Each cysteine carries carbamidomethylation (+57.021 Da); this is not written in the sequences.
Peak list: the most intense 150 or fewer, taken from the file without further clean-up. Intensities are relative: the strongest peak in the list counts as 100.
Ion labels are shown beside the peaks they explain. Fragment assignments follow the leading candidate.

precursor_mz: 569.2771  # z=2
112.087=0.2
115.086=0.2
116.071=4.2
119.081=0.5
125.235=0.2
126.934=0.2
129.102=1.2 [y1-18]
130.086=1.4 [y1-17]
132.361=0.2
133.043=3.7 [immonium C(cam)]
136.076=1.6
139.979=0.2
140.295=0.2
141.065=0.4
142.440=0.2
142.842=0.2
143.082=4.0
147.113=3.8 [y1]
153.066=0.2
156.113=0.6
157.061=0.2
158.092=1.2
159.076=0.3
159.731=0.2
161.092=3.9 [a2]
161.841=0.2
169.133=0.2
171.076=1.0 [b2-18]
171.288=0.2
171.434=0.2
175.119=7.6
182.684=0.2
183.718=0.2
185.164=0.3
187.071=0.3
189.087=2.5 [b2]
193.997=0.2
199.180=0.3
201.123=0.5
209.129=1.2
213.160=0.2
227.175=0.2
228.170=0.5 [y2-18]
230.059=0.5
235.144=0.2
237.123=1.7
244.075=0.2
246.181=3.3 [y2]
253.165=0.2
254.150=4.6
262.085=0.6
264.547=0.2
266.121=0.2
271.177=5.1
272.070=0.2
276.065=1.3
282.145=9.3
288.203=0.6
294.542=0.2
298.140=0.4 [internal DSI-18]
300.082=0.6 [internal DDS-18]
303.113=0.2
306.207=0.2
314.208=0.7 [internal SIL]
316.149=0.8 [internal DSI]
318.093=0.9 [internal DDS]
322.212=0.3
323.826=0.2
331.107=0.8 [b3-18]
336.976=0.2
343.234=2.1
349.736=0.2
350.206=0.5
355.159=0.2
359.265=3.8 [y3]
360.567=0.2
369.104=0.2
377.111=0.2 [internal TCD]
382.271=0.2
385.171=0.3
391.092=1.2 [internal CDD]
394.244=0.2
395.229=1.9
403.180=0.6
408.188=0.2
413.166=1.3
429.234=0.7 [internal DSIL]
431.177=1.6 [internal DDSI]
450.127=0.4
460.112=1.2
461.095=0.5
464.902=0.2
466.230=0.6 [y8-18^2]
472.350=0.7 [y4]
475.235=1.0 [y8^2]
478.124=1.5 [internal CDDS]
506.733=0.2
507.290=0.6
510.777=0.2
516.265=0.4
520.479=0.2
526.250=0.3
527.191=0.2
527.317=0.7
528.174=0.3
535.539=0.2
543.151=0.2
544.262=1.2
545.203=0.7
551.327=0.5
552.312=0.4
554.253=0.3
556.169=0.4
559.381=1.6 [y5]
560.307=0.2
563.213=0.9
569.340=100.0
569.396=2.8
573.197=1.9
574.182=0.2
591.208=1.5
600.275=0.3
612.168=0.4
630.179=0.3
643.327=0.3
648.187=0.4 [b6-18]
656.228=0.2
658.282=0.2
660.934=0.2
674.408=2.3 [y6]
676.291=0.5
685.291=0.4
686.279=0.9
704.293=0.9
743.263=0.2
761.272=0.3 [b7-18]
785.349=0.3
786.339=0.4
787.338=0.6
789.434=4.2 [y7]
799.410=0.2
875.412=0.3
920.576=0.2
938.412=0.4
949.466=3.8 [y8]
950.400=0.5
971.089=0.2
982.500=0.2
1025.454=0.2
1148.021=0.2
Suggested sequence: STCDDSILVK
Confidence: low
Competing matches: STCDDSIIVK [low]
Mass alone cannot separate the I and L versions.
Observed mass: 1136.540 Da

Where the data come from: The analysed material came from Homo sapiens. Fragmentation was carried out by HCD.